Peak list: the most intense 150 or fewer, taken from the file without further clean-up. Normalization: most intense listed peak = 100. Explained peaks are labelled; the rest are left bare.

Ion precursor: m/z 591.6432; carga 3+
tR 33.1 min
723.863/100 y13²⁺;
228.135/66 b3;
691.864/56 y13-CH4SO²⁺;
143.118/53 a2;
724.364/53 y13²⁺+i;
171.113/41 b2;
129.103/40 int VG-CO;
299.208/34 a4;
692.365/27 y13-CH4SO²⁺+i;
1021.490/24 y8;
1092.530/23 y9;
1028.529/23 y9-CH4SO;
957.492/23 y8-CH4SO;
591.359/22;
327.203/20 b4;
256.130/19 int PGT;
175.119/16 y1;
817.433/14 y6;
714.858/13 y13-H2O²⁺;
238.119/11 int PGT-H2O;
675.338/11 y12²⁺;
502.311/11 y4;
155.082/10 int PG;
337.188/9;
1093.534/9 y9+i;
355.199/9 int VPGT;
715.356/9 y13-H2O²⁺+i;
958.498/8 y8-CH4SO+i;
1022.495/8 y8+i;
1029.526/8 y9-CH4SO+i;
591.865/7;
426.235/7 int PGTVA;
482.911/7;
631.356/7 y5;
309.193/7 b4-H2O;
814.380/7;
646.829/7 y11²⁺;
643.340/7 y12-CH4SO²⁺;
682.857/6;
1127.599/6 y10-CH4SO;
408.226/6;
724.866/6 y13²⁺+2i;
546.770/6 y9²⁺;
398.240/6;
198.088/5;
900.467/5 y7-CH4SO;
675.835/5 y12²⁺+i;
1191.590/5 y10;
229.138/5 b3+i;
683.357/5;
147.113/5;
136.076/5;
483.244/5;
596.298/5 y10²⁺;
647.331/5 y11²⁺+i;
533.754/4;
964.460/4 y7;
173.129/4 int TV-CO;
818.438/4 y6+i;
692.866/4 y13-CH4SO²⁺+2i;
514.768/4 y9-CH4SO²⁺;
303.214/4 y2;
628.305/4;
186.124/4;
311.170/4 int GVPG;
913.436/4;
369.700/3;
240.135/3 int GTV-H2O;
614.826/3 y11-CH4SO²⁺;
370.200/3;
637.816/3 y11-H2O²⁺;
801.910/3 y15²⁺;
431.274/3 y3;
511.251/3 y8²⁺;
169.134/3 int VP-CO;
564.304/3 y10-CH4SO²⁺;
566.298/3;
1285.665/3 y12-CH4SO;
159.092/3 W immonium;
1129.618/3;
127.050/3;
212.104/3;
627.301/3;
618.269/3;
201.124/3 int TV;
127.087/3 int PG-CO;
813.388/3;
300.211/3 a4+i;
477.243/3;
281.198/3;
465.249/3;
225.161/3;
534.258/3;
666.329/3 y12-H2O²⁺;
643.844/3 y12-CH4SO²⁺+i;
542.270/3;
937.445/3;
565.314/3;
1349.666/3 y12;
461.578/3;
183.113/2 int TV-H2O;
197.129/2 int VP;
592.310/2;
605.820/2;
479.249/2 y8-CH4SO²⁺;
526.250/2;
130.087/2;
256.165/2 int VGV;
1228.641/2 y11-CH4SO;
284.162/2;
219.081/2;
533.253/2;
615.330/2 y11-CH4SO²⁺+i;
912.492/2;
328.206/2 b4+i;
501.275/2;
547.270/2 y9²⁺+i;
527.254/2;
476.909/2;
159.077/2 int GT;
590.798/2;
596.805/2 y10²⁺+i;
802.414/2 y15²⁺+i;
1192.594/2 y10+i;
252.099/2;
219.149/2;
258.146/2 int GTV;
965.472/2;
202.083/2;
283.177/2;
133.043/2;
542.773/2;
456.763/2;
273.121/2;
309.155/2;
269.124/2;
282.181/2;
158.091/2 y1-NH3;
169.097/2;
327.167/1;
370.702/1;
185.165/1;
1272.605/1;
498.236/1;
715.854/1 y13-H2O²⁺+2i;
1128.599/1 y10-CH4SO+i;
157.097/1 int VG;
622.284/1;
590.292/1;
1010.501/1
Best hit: AVGVPGTVAGM[Oxidation]WEAQKR
Confidence: 0.99
Mods: oxidation on M11
Formula: C77H125N23O23S
Explained intensity: 81%
Bonds covered: 15 of 16
Residues the ladder does not order: A1-V2

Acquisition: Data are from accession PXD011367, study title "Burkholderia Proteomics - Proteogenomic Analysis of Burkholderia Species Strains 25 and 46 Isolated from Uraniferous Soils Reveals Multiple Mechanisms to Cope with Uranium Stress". The sample derives from Burkholderia sp. H5.7(2011). Experimental condition: strain: SRS-46; genome: SAMN08567954; material: cells; treatment: untreated (no uranium); dose: 0 µM uranium; time: 1 day; medium: 4 M medium with 0.04% yeast extract. Protease for the digest: trypsin. Instrument = Q Exactive.